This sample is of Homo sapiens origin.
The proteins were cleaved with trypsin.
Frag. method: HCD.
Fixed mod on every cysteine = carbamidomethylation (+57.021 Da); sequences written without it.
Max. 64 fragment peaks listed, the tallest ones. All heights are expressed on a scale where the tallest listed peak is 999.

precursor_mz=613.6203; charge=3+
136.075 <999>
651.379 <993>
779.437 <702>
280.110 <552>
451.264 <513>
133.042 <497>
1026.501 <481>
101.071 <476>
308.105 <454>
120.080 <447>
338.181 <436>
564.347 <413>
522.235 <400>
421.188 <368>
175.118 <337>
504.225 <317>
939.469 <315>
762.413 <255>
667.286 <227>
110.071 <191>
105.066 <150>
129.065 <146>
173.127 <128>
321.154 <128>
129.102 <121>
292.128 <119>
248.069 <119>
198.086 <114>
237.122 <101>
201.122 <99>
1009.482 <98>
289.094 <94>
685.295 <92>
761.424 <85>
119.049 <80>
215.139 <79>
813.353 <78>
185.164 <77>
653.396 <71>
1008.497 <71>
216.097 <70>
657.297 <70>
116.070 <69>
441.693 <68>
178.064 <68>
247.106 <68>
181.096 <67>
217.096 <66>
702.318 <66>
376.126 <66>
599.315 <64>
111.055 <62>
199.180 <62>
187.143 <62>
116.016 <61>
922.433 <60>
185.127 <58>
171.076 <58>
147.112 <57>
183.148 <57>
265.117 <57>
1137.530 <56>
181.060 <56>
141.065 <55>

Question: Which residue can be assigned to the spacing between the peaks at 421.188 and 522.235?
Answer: Observed difference: 101.047. Matching residue: threonine (T). Residue mass: 101.048.

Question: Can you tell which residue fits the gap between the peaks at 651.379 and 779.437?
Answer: Gap: 128.058 | Match: glutamine (Q) | Residue mass: 128.059

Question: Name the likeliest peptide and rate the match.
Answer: {"CFLTYQSCQSLIYR": 0.99}

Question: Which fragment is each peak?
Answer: imm Q 101.07, imm F 120.08, a1 133.04, imm Y 136.08, internal SL-CO 173.13, y1 175.12, internal LT-CO 187.14, internal QS-H2O 198.09, internal SL 201.12, internal LT 215.14, internal QS 216.10, internal TY-CO 237.12, internal TY-H2O 247.11, internal SC 248.07, internal TY 265.12, a2 280.11, internal CQ 289.09, internal YQ 292.13, b2 308.11, y2-NH3 321.15, y2 338.18, internal QSC 376.13, b3 421.19, y3 451.26, b4-H2O 504.23, b4 522.24, y4 564.35, y5 651.38, b5-H2O 667.29, b5 685.30, y6-H2O 761.42, y6-NH3 762.41, y6 779.44, b6 813.35, y7-NH3 922.43, y7 939.47, y8-H2O 1008.50, y8 1026.50, y9-NH3 1137.53

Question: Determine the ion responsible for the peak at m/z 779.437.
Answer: m/z 779.437 is assigned as y6, that is, the last 6 residues (QSLIYR), charge 1+.

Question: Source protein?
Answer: General transcription factor 3C polypeptide 4 (GTF3C4, Q9UKN8), residues 773 to 786.

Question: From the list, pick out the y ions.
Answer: y1, y2, y3, y4, y5, y6, y7 and y8.